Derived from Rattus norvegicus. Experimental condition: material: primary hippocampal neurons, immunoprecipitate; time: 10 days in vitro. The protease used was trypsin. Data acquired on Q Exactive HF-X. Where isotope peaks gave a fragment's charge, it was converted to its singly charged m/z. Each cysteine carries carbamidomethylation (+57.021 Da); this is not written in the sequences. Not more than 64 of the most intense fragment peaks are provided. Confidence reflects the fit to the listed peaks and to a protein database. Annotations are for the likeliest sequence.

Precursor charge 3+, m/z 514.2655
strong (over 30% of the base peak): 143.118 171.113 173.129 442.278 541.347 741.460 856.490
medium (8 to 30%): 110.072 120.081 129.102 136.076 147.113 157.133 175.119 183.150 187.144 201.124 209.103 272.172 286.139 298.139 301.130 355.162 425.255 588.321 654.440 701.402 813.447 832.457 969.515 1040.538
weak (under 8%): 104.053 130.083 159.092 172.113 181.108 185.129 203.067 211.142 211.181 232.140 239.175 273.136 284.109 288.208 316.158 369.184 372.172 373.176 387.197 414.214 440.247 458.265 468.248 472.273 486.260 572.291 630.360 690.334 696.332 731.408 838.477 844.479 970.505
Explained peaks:
175.119  y1 +R
288.208  y2 +L
588.321  y4 +NW
701.402  y5 +L
832.457  y6 +M
969.515  y7 +H
1040.538  y8 +A
201.124  b2 +SL
572.291  b5 +YHA
173.129  a2
414.214  internal LYH
104.053  imm M
110.072  imm H
136.076  imm Y
159.092  imm W
Candidates, best first:
- SLYHAHMLNWLR - secure, 99%
Modified residues: none
Chemical formula: C71H105N21O16S
Precursor mass error: -1.4 ppm
Intensity explained: 23%
Cleavages seen: 8 of 11
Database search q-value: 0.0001
Protein: Heparan sulfate glucosamine 3-O-sulfotransferase 1 (Hs3st1, Q9ESG5)
Taxon: Rattus norvegicus
Observed mass: 1539.775 Da
Order not fixed by the main ion series: S1-L2, Y3-H4, N9-W10